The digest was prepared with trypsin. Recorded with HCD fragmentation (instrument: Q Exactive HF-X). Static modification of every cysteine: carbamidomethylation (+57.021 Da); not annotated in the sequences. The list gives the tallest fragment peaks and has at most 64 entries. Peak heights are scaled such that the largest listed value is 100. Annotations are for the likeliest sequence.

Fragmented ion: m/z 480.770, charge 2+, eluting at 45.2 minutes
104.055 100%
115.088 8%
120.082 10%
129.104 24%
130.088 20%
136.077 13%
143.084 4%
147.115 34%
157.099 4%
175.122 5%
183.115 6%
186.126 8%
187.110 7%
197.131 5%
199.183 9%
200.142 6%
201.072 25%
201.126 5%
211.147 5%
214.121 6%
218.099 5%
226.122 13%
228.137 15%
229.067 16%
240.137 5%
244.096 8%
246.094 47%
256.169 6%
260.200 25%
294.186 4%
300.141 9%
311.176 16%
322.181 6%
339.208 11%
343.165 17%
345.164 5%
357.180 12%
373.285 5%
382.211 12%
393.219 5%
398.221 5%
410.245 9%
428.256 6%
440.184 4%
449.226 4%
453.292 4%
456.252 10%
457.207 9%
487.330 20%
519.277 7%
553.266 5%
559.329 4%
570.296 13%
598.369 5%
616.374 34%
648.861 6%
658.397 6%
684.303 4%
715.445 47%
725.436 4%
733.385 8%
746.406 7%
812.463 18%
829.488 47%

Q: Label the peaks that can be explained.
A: 147.12 y(1) | 260.20 y(2) | 373.29 y(3) | 487.33 y(4) | 616.37 y(5) | 715.45 y(6) | 829.49 y(7) | 246.09 b(2) | 345.16 b(3) | 129.10 y(1)-H2O | 130.09 y(1)-NH3 | 598.37 y(5)-H2O | 812.46 y(7)-NH3 | 229.07 b(2)-NH3 | 218.10 a(2) | 186.13 int(NV-CO) | 200.14 int(NI-CO) | 214.12 int(NV) | 228.14 int(NI) | 244.10 int(EN) | 343.17 int(NVE) | 357.18 int(ENI) | 456.25 int(VENI) | 457.21 int(NVEN) | 104.06 imm. M

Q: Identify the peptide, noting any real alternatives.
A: MNVENIIK (prob. 99%)

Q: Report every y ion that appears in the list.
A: y1, y2, y3, y4, y5, y6 and y7.

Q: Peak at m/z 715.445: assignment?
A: Ion: y(6). m/z: 715.445. Corresponds to the last 6 residues (VENIIK), charge 1+.